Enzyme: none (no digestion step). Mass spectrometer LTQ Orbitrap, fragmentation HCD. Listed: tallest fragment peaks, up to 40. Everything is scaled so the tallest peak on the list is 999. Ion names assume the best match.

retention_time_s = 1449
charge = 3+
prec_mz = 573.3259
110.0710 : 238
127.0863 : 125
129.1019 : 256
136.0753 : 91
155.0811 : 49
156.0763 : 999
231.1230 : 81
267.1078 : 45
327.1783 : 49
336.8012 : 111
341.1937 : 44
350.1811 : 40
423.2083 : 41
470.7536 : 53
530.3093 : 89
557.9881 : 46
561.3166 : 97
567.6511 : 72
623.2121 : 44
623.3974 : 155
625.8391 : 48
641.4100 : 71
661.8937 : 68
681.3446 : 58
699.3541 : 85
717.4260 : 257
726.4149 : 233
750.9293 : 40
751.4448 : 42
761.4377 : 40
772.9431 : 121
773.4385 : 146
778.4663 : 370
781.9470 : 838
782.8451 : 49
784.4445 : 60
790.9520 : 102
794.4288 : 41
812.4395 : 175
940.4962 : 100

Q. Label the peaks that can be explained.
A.
156.0763: y1
778.4663: y7
530.3093: y13^3+
267.1078: b2
423.2083: b3
699.3541: b5
350.1811: b5^2+
812.4395: b6
940.4962: b7
470.7536: b7^2+
625.8391: b10^2+
781.9470: b13^2+
761.4377: y7-17
681.3446: b5-18
794.4288: b6-18
772.9431: b13-18^2+
773.4385: b13-17^2+
784.4445: a6
567.6511: prec-17^3+
127.0863: int(PG-28)
155.0811: int(PG)
623.3974: int(PGRLAK)
110.0710: immonium H
136.0753: immonium Y

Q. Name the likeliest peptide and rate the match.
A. EHRIYLQPGRLAKH, very strong, 99%